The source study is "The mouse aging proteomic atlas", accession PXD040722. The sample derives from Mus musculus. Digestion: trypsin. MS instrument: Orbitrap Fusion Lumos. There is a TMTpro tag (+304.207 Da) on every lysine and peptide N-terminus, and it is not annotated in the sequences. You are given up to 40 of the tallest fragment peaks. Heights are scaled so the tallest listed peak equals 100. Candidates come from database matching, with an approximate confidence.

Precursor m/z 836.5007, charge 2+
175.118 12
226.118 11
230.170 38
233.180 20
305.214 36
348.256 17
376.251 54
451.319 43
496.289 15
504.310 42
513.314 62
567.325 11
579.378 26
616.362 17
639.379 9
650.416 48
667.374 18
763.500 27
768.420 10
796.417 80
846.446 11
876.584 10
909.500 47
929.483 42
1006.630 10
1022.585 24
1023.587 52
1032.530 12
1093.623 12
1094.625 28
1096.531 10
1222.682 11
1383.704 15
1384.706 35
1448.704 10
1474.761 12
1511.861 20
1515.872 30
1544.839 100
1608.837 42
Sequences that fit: {"AQYELIAQK": "50%", "AQYEIIAQK": "50%"}
These differ only by I and L, which have the same mass.
Labelled peaks for the first candidate:
m/z 305.214: tag ion
m/z 348.256: a1
m/z 376.251: b1
m/z 451.319: y1
m/z 504.310: b2
m/z 579.378: y2
m/z 639.379: a3
m/z 650.416: y3
m/z 667.374: b3
m/z 763.500: y4
m/z 768.420: a4
m/z 796.417: b4
m/z 876.584: y5
m/z 909.500: b5
m/z 1022.585: b6
m/z 1093.623: b7